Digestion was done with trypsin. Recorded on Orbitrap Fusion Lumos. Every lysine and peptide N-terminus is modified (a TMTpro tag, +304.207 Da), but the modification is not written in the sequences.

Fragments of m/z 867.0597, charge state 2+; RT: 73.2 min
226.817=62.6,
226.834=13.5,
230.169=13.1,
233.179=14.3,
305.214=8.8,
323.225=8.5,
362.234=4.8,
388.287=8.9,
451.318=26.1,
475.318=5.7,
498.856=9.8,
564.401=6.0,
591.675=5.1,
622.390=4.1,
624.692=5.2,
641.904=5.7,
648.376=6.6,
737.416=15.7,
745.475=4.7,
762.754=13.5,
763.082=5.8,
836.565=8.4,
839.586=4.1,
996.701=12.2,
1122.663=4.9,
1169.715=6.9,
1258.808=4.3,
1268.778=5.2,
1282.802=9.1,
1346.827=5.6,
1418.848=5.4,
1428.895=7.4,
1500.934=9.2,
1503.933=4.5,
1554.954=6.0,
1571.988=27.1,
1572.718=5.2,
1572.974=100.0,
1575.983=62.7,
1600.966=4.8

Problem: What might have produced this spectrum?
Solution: GLFDKLK (secure)

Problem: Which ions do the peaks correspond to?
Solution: 451.32 y1, 737.42 b4, 996.70 y3, 1282.80 b6, 305.21 whole tag, 1169.72 b5, 564.40 y2, 475.32 b2, 641.90 b6²⁺, 362.23 b1, 1258.81 y5, 622.39 b3

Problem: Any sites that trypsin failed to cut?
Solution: n = 1; after K5.

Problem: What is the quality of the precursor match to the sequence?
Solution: Calculated m/z: 867.0607; error: -1.2 ppm.

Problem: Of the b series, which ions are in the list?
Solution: b1, b2, b3, b4, b5 and b6.

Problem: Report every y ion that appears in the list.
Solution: y1, y2, y3 and y5.